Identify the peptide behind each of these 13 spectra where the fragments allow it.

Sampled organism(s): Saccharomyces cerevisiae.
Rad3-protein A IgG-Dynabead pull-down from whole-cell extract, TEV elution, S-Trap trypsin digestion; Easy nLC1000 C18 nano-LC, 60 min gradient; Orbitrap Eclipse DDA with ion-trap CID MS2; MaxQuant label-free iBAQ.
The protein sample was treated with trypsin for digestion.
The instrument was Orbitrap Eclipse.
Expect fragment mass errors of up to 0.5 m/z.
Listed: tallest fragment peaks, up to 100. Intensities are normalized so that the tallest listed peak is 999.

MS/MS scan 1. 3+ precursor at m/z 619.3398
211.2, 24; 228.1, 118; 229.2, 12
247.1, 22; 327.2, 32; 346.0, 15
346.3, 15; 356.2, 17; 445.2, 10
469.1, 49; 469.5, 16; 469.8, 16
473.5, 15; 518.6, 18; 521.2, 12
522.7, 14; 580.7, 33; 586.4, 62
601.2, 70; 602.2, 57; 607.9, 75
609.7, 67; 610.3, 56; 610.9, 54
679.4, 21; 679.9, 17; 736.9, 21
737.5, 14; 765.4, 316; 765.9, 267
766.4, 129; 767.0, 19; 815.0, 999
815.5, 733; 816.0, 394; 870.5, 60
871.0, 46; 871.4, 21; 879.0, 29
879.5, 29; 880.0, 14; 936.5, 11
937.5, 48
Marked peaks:
228.1  b4^2+
327.2  b2
736.9  y13^2+
765.4  y14^2+
Ranking:
1) YYGATRNLPLVFSINK, probability 90%
Precursor error: -0.9 ppm
Intensity explained: 12%
Source protein: Sensitive to high expression protein 9, mitochondrial (SHE9, Q04172)
Residues the ladder does not order: T5-K16

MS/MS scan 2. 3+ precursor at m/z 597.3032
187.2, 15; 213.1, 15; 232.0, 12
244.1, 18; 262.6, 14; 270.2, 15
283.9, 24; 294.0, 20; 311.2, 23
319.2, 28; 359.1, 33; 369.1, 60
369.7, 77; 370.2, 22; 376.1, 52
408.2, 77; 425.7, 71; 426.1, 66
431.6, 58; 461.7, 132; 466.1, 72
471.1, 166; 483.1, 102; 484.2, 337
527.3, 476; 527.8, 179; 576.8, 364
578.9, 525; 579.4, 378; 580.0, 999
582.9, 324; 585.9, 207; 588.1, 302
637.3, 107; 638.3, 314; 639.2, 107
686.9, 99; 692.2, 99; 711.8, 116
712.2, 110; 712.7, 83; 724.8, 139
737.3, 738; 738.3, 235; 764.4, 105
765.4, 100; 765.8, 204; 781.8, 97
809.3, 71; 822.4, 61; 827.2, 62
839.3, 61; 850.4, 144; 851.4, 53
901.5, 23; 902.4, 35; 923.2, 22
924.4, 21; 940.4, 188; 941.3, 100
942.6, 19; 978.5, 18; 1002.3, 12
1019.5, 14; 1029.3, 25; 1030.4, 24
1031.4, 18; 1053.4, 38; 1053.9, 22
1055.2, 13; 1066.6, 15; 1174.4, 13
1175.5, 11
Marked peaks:
294.0  y2
369.1  y6^2+
408.2  y3
425.7  y7^2+
461.7  b9-H2O^2+
471.1  b4
527.3  b10^2+
576.8  b11^2+
638.3  y5
639.2  y5 iso1
692.2  b13^2+
712.2  a7
737.3  y6
738.3  y6 iso1
809.3  b8-H2O
822.4  b15^2+
827.2  b8
850.4  y7
851.4  y7 iso1
940.4  b9
941.3  b9 iso1
1053.4  b10
Ranking:
1) NQDIPDGSLIVETNFK, probability 90%
Precursor error: -0.9 ppm
Intensity explained: 41%
Source protein: General transcription and DNA repair factor IIH subunit TFB2 (TFB2, Q02939)
Residues the ladder does not order: N1-I4, P5-S8, E12-T13

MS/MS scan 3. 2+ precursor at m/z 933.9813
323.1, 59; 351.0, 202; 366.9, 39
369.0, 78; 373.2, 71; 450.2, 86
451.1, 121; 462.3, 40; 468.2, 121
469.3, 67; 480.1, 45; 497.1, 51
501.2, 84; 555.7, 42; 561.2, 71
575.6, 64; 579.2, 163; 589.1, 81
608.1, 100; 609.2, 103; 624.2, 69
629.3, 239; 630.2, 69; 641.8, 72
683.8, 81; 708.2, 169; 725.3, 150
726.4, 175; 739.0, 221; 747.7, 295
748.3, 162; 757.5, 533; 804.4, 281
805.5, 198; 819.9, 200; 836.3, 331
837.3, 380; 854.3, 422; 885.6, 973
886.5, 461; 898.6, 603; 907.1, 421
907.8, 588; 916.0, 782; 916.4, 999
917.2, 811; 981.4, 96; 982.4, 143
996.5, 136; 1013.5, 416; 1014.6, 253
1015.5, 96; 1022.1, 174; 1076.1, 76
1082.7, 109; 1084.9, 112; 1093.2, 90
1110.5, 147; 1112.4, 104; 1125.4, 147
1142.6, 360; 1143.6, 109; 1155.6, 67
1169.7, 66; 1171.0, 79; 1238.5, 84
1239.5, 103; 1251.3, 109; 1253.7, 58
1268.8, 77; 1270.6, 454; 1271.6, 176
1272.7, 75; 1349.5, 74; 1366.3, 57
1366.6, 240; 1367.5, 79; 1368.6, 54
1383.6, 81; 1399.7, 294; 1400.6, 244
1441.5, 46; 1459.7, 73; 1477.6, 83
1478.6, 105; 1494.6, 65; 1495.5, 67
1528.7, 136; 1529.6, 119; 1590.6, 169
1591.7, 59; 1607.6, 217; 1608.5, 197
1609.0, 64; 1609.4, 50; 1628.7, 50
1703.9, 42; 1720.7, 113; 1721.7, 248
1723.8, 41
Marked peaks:
373.2  y3
501.2  y4
725.3  y6
854.3  y7
996.5  b9-NH3
1013.5  b9
1014.6  b9 iso1
1125.4  b10-NH3
1142.6  b10
1143.6  b10 iso1
1268.8  y11
1349.5  b12-NH3
1366.6  b12
1367.5  b12 iso1
1477.6  b13-NH3
1494.6  b13
1495.5  b13 iso1
1703.9  b15-NH3
1720.7  b15
Ranking:
1) IQQTKPSETEHSKEPK, probability 90%
Precursor error: -0.1 ppm
Intensity explained: 16%
Source protein: DNA polymerase delta subunit 3 (POL32, P47110)
Residues the ladder does not order: I1-K5, P6-T9, H11-S12, E14-P15

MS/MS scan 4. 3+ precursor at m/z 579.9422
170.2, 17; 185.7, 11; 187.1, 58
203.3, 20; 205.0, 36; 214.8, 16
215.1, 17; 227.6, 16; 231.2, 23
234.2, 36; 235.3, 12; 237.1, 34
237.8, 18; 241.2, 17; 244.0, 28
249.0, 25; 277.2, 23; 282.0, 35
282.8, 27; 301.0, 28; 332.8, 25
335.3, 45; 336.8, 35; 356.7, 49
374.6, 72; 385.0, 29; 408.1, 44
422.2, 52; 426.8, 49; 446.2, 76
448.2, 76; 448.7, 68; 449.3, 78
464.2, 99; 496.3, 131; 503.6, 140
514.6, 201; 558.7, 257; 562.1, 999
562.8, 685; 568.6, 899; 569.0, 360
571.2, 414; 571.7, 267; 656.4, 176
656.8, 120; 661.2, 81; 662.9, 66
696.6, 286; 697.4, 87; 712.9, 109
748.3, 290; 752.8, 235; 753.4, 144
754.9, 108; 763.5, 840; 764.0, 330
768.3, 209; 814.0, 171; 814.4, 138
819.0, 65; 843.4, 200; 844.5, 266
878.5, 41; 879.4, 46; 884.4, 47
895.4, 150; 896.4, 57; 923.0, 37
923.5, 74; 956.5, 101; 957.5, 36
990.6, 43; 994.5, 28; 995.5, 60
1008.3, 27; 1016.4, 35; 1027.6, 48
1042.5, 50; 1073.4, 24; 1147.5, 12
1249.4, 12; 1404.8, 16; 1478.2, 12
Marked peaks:
234.2  y2
374.6  b7^2+
422.2  y7^2+
446.2  y4
448.2  b8^2+
696.6  y6
748.3  b7
752.8  b13^2+
754.9  y13^2+
843.4  y7
895.4  b8
896.4  b8 iso1
990.6  y8
1042.5  b9
Ranking:
1) NDEGFNAFFYSLVSK, probability 90%
Precursor error: +0.1 ppm
Intensity explained: 16%
Source protein: General transcription and DNA repair factor IIH helicase/translocase subunit XPB/SSL2 (SSL2, Q00578)
Residues the ladder does not order: N1-D2, E3-A7, Y10-S11, L12-V13, S14-K15

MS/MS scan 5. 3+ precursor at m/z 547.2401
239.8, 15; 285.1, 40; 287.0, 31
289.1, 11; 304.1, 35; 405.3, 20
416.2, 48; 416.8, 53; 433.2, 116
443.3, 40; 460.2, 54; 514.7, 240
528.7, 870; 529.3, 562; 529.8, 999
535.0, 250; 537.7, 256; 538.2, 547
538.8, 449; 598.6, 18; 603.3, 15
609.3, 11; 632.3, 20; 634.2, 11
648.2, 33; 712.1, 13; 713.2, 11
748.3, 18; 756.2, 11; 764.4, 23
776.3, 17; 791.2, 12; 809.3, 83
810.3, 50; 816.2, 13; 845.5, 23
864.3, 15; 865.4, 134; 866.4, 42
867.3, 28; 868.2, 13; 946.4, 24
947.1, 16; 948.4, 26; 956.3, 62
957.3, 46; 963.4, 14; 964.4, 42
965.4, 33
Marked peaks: no ion series assigned
Ranking: unidentified

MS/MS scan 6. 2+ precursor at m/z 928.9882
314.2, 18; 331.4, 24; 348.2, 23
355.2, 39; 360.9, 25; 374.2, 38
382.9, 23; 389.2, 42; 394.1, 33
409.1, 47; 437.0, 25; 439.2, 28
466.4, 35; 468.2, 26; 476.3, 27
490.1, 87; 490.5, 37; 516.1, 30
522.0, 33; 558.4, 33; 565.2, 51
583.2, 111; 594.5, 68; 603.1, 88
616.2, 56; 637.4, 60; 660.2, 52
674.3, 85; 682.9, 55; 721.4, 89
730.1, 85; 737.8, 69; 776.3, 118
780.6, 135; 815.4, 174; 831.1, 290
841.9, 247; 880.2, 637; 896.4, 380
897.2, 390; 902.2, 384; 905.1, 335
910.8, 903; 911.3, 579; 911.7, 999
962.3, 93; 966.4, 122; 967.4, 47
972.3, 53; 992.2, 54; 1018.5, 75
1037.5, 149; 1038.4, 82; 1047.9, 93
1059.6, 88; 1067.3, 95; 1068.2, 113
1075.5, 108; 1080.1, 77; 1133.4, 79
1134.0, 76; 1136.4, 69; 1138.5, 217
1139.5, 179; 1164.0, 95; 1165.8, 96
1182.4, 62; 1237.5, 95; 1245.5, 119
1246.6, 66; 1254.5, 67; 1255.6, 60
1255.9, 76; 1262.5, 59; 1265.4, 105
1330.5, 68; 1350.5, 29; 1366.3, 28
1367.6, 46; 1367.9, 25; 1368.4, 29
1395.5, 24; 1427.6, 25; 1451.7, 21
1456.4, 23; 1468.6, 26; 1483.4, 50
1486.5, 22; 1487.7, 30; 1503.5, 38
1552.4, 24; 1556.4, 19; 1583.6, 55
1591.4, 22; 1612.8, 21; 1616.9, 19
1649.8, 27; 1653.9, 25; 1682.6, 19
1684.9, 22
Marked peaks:
409.1  y3
603.1  y5
841.9  b15^2+
1165.8  y10-NH3
1237.5  b11-NH3
Ranking:
1) CLGSKWPKRPTGHFSR, probability 90%
Source protein: Putative uncharacterized protein YPR160C-A (YPR160C-A, Q8TGK8)

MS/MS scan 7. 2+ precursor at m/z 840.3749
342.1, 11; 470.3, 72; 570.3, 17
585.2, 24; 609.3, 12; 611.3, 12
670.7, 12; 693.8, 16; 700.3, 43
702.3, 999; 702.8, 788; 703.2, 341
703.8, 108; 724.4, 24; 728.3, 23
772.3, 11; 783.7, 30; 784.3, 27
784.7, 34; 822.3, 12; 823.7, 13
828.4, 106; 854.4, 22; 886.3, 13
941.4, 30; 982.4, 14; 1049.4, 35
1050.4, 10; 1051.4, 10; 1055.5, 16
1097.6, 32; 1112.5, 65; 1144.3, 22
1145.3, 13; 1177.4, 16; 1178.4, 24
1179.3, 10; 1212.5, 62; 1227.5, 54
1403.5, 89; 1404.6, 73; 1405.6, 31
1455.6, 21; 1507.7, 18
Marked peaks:
609.3  y5
702.3  y11^2+
783.7  y12^2+
1049.4  y8
1050.4  y8 iso1
1403.5  y11 or b11-NH3
Ranking:
1) IYPEQYNYMCDIK, probability 90%
Source protein: General transcription and DNA repair factor IIH helicase subunit XPD/RAD3 (RAD3, P06839)

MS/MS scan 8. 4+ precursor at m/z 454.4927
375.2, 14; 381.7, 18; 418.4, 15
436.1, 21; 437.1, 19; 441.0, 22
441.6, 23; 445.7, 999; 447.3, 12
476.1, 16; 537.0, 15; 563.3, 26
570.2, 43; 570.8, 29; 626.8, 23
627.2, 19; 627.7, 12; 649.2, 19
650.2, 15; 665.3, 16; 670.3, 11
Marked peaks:
563.3  y5
570.2  b11^2+
626.8  b12^2+
Ranking:
1) STDGDKVHTVVLSTIDK, probability 90%
Precursor error: -0.3 ppm
Intensity explained: 7%
Source protein: General transcription and DNA repair factor IIH subunit TFB1 (TFB1, P32776)
Residues the ladder does not order: S1-V11, S13-K17

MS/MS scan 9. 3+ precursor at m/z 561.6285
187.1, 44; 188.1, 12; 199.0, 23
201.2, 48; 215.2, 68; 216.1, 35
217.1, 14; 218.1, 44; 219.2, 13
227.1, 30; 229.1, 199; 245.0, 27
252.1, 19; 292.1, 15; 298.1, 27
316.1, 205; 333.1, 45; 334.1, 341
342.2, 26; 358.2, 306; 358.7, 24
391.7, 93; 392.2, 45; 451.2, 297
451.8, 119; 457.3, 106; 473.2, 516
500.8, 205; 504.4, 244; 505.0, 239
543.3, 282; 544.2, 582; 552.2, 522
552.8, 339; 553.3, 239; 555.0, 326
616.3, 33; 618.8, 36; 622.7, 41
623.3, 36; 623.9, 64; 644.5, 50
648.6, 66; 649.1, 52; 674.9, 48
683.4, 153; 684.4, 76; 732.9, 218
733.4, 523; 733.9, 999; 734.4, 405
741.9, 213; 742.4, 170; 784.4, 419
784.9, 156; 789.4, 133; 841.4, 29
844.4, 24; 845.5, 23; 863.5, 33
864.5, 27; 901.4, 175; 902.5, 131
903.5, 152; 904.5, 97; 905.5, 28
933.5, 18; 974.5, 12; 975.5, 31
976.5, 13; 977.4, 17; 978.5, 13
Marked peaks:
201.2  a2
229.1  b2
342.2  b3
391.7  b7^2+
451.2  y8^2+
500.8  y9^2+
618.8  b11^2+
683.4  b6
684.4  b6 iso1
901.4  y8
975.5  b9-H2O
976.5  b9-H2O iso1
Ranking:
1) LDLNQVVPNNEVSNK, probability 90%
Precursor error: +0.1 ppm
Intensity explained: 13%
Source protein: General transcription and DNA repair factor IIH subunit TFB1 (TFB1, P32776)
Residues the ladder does not order: L1-D2, N4-V6, P8-E11, V12-K15

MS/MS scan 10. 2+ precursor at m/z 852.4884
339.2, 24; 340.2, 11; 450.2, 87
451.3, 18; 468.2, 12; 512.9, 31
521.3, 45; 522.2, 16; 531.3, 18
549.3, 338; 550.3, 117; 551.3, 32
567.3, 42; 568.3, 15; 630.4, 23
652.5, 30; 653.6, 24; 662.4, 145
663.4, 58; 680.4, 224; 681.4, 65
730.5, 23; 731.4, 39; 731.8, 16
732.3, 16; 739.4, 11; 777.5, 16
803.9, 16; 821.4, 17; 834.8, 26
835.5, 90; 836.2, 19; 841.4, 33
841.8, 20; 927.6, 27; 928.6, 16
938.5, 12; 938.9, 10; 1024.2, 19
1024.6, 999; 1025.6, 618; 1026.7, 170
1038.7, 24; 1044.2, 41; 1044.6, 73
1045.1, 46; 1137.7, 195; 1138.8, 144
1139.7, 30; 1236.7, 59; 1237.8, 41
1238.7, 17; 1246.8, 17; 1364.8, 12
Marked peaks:
450.2  b4-H2O
512.9  y9^2+
531.3  y4
549.3  b5-H2O
567.3  b5
568.3  b5 iso1
630.4  y5
652.5  a6
662.4  b6-H2O
680.4  b6
681.4  b6 iso1
730.5  y13-H2O^2+
927.6  y8
928.6  y8 iso1
1024.6  y9
1025.6  y9 iso1
1137.7  y10
1138.8  y10 iso1
1236.7  y11
1237.8  y11 iso1
Ranking:
1) EPLQVLPPTVVDQIR, probability 99%
Precursor error: +0.3 ppm
Intensity explained: 73%
Source protein: General transcription and DNA repair factor IIH subunit TFB2 (TFB2, Q02939)
Residues the ladder does not order: E1-Q4, P8-V10, D12-R15

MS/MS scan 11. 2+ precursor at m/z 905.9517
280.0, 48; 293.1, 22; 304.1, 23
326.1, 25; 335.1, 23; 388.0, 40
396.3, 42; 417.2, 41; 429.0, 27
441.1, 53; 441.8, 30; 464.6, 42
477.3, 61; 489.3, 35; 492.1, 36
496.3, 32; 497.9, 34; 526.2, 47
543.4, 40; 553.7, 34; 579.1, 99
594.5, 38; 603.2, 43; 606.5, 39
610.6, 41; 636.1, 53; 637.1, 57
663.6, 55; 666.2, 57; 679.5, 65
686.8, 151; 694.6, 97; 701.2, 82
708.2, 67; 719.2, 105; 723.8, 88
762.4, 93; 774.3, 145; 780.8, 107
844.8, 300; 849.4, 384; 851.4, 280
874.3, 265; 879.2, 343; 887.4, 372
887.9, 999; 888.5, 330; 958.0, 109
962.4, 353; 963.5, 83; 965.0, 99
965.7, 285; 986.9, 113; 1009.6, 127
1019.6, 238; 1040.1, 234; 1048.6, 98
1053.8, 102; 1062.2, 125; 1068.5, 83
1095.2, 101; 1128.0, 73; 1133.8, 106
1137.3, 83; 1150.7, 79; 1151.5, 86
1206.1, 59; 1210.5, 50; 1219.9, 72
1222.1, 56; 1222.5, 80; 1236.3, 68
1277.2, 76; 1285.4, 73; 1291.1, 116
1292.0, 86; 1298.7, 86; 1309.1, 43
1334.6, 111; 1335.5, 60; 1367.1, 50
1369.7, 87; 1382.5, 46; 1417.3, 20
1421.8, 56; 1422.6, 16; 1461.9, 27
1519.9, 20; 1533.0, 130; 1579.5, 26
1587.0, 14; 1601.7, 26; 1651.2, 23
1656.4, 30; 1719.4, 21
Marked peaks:
477.3  y4
496.3  b5-H2O
774.3  b7-H2O or y7-H2O
849.4  y8
962.4  y9
963.5  y9 iso1
1019.6  y10 or b10
1150.7  y11
1334.6  b13
1335.5  b13 iso1
1421.8  b14
Ranking:
1) VLTEAFMGLGCVISEEL, probability 90%
Source protein: RNA polymerase II transcription factor B subunit 3 (TFB3, Q03290)

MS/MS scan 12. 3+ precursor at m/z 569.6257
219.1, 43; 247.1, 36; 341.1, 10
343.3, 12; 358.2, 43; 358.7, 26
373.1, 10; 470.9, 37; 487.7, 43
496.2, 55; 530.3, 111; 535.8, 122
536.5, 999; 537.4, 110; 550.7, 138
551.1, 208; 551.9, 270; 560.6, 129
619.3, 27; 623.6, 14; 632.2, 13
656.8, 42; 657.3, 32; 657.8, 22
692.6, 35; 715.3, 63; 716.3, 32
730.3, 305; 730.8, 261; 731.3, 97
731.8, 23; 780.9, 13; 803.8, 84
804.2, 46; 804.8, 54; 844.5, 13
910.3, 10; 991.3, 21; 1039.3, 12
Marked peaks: no ion series assigned
Ranking: no reliable match

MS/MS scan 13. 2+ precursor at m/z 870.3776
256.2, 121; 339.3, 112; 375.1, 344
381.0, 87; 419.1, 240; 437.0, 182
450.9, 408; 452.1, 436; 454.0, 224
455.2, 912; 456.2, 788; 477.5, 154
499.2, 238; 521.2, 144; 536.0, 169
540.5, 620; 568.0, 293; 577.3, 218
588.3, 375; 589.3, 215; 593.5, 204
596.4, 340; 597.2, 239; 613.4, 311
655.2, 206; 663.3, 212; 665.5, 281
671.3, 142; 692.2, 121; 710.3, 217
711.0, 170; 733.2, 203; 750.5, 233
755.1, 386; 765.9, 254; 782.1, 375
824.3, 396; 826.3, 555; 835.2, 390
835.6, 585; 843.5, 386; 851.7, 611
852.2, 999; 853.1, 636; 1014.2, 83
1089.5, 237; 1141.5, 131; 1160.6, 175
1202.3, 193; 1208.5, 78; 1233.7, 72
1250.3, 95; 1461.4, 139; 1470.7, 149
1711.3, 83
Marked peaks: no ion series assigned
Ranking: not identified